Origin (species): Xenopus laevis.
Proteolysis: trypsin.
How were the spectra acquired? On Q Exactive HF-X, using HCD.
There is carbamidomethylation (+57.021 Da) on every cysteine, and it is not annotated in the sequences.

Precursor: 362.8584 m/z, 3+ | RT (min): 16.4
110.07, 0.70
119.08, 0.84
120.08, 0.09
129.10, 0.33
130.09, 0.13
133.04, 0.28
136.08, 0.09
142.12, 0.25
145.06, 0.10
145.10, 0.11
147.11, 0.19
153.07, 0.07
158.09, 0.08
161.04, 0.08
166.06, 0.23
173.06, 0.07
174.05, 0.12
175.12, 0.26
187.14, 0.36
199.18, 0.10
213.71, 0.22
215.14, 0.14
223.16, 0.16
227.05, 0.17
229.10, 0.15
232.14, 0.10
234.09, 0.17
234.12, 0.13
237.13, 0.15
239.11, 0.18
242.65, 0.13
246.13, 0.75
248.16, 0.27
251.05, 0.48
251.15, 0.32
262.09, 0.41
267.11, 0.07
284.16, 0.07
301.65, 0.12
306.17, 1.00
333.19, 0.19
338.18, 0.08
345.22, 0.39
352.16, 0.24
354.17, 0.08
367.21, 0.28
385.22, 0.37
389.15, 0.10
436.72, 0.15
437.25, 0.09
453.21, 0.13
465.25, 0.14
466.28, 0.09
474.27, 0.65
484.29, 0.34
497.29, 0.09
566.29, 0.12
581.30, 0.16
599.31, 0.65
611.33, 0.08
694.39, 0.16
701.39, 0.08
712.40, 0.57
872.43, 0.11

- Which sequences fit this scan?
  ITCIDVHTK
Posterior probability: 99%

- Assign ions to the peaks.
  110.07 = H immonium, 129.10 = y1-H2O+, 130.09 = y1-NH3+, 133.04 = C(cam) immonium, 147.11 = y1+, 187.14 = a2+, 215.14 = b2+, 242.65 = y4++, 248.16 = y2+, 338.18 = internal VHT, 352.16 = internal DVH, 367.21 = y3-H2O+, 385.22 = y3+, 389.15 = internal CID, 436.72 = y7++, 453.21 = internal DVHT, 465.25 = internal IDVH, 466.28 = y4-H2O+, 484.29 = y4+, 581.30 = y5-H2O+, 599.31 = y5+, 694.39 = y6-H2O+, 712.40 = y6+, 872.43 = y7+